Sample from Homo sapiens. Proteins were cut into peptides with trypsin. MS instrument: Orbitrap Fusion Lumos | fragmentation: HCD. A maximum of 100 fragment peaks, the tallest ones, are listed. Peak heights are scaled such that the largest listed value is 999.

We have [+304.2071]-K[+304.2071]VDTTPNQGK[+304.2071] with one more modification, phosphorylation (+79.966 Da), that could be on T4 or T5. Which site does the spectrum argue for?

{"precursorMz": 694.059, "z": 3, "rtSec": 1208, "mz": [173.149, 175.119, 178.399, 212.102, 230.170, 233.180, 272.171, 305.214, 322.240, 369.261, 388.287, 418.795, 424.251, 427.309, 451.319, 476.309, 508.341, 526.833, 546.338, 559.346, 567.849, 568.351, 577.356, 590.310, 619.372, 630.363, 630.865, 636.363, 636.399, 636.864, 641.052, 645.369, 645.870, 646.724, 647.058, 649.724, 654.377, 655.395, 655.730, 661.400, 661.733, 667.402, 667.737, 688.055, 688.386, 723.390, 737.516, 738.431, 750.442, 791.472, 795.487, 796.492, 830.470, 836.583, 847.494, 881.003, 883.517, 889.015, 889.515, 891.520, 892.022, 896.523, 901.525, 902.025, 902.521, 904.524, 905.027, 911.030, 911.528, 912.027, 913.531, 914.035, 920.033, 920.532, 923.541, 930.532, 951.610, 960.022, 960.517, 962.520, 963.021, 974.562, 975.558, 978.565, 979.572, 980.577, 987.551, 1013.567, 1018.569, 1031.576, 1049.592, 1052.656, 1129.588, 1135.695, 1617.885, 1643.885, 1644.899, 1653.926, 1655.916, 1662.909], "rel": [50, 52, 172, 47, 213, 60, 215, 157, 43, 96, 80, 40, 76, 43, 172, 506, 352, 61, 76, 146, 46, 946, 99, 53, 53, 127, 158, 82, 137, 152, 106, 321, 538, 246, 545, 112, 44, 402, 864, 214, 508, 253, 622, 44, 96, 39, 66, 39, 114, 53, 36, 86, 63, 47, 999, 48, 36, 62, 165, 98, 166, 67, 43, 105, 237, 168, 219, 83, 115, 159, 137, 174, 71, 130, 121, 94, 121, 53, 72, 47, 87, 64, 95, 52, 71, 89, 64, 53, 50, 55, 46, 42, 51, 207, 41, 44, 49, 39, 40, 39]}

Site = T5; peptide = [+304.2071]-K[+304.2071]VDTT[+79.9663]PNQGK[+304.2071]. Localization to T5 is in line with b4++ at 526.833 and b4 at 1052.656; localization to T4 is not.

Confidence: 0.99
What each peak is:
ion	m/z
y5	847.49
b5-H3PO4++	568.35
b3++	476.31
y2	508.34
precursor-H3PO4+++	661.40
b5-H3PO4	1135.70
y1	451.32
whole tag	305.21
y3	636.40
b3	951.61
y4	750.44
b1++	369.26
precursor-NH3+++	688.39
y6-H3PO4	930.53
y5++	424.25
b1	737.52
y5-NH3	830.47
b4++	526.83
y7-H3PO4	1031.58
y3-NH3	619.37
b2	836.58
precursor-H2O+++	688.06
b4	1052.66
b2++	418.80